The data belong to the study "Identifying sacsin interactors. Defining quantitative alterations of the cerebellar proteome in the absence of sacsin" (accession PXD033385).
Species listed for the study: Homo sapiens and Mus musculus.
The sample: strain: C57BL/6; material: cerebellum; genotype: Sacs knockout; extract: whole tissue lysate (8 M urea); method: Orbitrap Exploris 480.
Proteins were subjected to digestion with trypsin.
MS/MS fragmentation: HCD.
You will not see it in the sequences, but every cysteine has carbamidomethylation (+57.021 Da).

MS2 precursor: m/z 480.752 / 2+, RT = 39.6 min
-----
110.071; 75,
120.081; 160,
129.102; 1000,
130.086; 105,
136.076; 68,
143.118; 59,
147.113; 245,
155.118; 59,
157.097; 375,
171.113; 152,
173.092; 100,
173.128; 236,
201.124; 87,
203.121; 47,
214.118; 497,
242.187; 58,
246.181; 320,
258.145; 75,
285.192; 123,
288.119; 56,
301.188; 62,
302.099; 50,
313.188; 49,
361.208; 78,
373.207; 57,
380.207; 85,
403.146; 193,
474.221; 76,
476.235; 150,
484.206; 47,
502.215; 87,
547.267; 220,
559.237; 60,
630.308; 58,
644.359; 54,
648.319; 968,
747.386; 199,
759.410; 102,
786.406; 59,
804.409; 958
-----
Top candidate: (carb)-LGVTADDVK
Confidence: 90%
Other possibilities: none in contention
Elemental formula: C40H69N11O16
Monoisotopic mass: 959.4924 Da
Precursor neutral mass: 959.489 Da
What each peak is: a1 = 129.102, y6 = 648.319, y8 = 804.409, b2 = 214.118, b1 = 157.097, y2 = 246.181, y1 = 147.113, int(VT-CO) = 173.128, y5 = 547.267, y7 = 747.386, int(TADD) = 403.146, y4 = 476.235, a3 = 285.192, y1-NH3 = 130.086, int(TA) = 173.092, int(VT) = 201.124, y3 = 361.208, int(GVT) = 258.145, y8-H2O = 786.406, y6-H2O = 630.308, int(TAD) = 288.119, int(ADD) = 302.099, b3 = 313.188